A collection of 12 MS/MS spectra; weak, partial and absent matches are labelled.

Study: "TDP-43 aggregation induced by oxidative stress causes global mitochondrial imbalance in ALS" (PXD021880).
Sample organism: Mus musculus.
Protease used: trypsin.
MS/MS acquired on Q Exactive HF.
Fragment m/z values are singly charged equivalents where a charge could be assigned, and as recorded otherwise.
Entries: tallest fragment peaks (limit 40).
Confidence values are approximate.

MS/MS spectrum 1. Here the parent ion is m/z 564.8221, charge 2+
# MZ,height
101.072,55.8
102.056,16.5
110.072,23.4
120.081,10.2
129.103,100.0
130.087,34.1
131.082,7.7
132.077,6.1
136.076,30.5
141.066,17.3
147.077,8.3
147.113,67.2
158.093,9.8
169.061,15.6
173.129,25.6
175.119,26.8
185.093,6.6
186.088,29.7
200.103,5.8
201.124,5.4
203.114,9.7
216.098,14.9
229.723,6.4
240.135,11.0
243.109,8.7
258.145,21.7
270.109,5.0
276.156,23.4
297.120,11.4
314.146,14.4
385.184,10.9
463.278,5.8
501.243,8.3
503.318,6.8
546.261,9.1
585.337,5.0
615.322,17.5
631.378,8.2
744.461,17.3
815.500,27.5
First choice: ANQALQKVEK
Reliability: firm
What each peak is:
y1-H2O	129.10
y1	147.11
Imm-Q	101.07
y1-NH3	130.09
b2	186.09
y7	815.50
y2	276.16
y2-H2O	258.15
y6	744.46
Imm-E	102.06
b2-NH3	169.06
b3	314.15
b3-NH3	297.12
b4	385.18
a2	158.09
int NQ	243.11
y5	631.38
y4	503.32
y8-H2O++	463.28
int QA	200.10

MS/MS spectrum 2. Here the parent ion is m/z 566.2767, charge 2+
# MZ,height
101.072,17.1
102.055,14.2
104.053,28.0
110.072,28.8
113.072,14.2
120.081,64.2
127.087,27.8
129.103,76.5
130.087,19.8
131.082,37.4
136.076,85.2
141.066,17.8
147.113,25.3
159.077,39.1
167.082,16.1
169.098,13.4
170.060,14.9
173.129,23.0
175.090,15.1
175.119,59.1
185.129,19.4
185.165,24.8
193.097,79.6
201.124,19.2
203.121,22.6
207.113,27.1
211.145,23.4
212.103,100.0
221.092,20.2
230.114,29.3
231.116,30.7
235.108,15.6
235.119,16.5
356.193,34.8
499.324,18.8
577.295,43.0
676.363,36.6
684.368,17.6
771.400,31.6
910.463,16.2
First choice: ASAMSSQLHSL
Reliability: firm
What each peak is:
b3-H2O	212.10
b2	159.08
a2	131.08
y3	356.19
y7	771.40
b3	230.11
Imm-H	110.07
Imm-M	104.05
y2-H2O	201.12
b2-H2O	141.07
y6	684.37
Imm-Q	101.07

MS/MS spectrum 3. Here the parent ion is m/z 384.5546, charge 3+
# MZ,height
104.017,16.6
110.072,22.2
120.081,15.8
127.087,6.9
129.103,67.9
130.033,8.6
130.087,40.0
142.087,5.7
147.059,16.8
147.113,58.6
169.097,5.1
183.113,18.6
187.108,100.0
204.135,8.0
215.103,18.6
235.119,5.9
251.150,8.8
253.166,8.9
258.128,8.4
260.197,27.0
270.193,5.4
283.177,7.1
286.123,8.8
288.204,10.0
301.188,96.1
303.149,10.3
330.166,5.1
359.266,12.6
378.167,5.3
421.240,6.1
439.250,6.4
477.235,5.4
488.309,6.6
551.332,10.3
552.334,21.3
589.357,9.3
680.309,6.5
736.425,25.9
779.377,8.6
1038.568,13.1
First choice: IC[Propionamide]KFTEVLK
Reliability: fair
What each peak is:
y1-H2O	129.10
y1	147.11
y1-NH3	130.09
y2	260.20
y6	736.43
Imm-F	120.08
y8	1038.57
y3	359.27
y5	589.36
y4	488.31
int FTEV	477.24
int FTE	378.17
int TEV	330.17

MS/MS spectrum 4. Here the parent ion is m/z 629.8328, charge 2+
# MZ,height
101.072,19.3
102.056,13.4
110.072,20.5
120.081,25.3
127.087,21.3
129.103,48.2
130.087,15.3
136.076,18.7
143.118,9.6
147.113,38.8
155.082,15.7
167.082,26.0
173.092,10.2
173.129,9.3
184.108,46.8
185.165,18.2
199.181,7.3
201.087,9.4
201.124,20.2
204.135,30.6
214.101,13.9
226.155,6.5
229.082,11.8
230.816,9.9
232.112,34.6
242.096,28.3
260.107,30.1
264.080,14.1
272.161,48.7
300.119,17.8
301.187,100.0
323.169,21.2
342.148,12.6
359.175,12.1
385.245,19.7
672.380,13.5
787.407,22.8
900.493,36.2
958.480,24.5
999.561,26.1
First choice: QMVIDVLHPGK with a sodium ion in place of a proton (+21.982 Da) (unlocalised)
Reliability: good
What each peak is:
y3	301.19
y1-H2O	129.10
y1	147.11
y8	900.49
a2	232.11
y2	204.14
b2	260.11
b2-H2O	242.10
y9	999.56
b8	958.48
y7	787.41
int PG-CO	127.09
Imm-H	110.07
a1	101.07
int PG	155.08
y1-NH3	130.09
b3-NH3	342.15
b3	359.18

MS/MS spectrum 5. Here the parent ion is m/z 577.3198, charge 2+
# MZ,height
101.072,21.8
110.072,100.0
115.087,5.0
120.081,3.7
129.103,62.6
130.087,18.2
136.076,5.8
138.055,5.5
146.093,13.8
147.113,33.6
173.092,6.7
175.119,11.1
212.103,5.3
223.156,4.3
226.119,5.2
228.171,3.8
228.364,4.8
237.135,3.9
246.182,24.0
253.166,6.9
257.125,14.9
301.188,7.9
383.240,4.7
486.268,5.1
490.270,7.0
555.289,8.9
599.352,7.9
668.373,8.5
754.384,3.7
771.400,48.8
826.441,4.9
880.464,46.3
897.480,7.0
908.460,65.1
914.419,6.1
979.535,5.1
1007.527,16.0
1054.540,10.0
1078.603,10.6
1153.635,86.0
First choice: LRSEID[Carbamidomethyl]HVK
Reliability: fair
What each peak is:
Imm-H	110.07
parent	1153.64
b7	908.46
y1-H2O	129.10
b6	771.40
a7	880.46
y1	147.11
y2	246.18
y1-NH3	130.09
b8	1007.53
y4	555.29
y5	668.37
b5	599.35
b2-NH3	253.17
a8	979.54
b4	486.27
y3	383.24
int HV	237.14
y2-H2O	228.17

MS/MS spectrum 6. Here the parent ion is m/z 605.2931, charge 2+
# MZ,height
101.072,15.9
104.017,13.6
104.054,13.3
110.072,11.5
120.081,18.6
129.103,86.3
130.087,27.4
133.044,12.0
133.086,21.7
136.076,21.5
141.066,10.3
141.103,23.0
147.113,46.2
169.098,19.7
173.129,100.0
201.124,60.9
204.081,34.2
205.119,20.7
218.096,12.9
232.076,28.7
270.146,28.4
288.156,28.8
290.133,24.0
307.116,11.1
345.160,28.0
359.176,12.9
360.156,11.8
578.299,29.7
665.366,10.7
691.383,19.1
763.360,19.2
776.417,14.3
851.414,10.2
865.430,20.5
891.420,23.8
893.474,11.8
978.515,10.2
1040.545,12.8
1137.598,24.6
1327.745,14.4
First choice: C[Carbamidomethyl]ALC[Propionamide]IGGMSVK
Reliability: good
What each peak is:
y1-H2O	129.10
y1	147.11
a2	204.08
y6	578.30
b2	232.08
b3	345.16
y1-NH3	130.09
y8	865.43
y7	691.38
Imm-M	104.05
int ALC[Propionamide]	359.18
a1	133.04
y9	978.52

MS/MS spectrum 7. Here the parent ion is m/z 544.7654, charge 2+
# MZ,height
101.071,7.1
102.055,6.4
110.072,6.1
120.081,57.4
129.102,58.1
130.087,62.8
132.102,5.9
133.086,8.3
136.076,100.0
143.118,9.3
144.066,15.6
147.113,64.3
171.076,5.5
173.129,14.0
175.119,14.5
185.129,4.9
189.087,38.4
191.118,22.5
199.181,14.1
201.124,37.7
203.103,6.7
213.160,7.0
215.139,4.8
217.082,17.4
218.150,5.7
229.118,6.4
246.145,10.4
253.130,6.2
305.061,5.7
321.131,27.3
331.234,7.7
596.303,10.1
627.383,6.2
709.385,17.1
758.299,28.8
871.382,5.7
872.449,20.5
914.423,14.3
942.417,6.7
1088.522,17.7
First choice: DTYLQDLAK with a sodium ion in place of a proton (+21.982 Da); the site is not settled
Reliability: good
What each peak is:
Imm-Y	136.08
y1	147.11
y1-NH3	130.09
y1-H2O	129.10
a2	189.09
y2-NH3	201.12
b6	758.30
y7	872.45
parent	1088.52
b2	217.08
y6	709.39
a8	914.42
y5	596.30
y3	331.23
Imm-Q	101.07
b8	942.42
b7	871.38
y2	218.15
int LA	185.13

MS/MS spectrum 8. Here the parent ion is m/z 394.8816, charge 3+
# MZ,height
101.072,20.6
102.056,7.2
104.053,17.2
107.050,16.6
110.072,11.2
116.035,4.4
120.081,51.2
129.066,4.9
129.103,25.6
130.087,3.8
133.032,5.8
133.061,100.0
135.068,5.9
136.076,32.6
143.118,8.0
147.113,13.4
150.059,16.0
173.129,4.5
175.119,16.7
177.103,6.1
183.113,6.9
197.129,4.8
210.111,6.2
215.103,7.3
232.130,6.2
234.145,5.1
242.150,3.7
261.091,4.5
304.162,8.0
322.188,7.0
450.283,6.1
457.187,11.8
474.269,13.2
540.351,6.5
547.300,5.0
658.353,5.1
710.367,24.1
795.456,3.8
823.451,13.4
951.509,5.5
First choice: KAHLMEIQVN
Reliability: firm
What each peak is:
y1	133.06
b6	710.37
Imm-Q	101.07
Imm-M	104.05
b7	823.45
Imm-H	110.07
y2-NH3	215.10
Imm-E	102.06
int AHL	322.19
b2-NH3	183.11
y2	232.13
b4	450.28
b8	951.51
y1-NH3	116.04
a7	795.46

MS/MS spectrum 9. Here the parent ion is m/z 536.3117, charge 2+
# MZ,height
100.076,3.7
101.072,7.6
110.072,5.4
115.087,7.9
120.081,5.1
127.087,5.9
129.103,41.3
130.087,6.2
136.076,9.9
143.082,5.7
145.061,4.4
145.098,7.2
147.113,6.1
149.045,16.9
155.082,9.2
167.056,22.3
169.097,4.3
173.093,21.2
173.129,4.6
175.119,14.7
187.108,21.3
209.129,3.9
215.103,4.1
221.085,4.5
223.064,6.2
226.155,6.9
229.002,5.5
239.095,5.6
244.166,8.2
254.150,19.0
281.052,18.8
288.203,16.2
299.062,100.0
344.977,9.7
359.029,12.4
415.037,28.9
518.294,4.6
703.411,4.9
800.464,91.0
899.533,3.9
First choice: ATVPK[Carbamidomethyl]TEIR
Reliability: fair
What each peak is:
y6	800.46
b2	173.09
b3-H2O	254.15
y2	288.20
y1	175.12
b2-H2O	155.08
a3	244.17
a2	145.10
y5	703.41
y4	518.29
y7	899.53

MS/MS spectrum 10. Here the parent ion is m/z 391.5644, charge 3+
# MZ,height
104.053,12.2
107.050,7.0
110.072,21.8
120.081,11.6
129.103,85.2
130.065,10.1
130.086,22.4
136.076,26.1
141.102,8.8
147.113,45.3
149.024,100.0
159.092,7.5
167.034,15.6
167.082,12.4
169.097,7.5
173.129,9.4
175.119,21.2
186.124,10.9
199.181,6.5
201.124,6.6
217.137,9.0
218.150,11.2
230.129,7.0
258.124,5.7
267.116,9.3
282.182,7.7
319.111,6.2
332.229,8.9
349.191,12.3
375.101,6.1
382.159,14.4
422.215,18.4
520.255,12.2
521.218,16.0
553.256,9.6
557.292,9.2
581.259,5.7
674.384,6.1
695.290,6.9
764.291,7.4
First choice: LKAWNDIK[Carbamidomethyl]K
Reliability: speculative
What each peak is:
y1-H2O	129.10
y1	147.11
y1-NH3	130.09
y6-NH3++	422.22
y2	332.23
Imm-W	159.09
y5	674.38

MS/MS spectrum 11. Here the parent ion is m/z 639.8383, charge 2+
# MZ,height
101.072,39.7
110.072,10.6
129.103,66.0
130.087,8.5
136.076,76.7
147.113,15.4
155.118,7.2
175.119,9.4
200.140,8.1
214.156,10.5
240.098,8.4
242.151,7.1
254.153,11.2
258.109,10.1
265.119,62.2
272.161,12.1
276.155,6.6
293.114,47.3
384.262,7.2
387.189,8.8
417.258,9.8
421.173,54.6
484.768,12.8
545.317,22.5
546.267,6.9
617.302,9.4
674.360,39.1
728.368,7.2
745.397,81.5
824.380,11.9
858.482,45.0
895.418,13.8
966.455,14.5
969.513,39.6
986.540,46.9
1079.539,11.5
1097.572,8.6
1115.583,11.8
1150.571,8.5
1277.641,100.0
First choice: KALAAGGYD[Carbamidomethyl]VEK
Reliability: tentative
Other contenders: KALAAGGYDVE[Carbamidomethyl]K - speculative
The peaks do not settle the modification site.
What each peak is (top candidate):
Imm-Y	136.08
y1-H2O	129.10
y1	147.11
y9	966.46
y8	895.42
y7	824.38
y10	1079.54
y11	1150.57
y1-NH3	130.09
b2	200.14
b4	384.26
y2	276.16

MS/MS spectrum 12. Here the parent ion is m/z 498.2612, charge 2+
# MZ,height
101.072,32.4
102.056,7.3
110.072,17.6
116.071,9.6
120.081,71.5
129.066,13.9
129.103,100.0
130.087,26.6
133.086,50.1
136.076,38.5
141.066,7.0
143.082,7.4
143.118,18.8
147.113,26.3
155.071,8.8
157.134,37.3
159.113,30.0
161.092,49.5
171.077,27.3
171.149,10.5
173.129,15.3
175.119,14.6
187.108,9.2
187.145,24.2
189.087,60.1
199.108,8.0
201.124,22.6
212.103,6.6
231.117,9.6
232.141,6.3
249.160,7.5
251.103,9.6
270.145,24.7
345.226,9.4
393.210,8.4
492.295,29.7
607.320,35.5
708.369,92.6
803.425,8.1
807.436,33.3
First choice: none found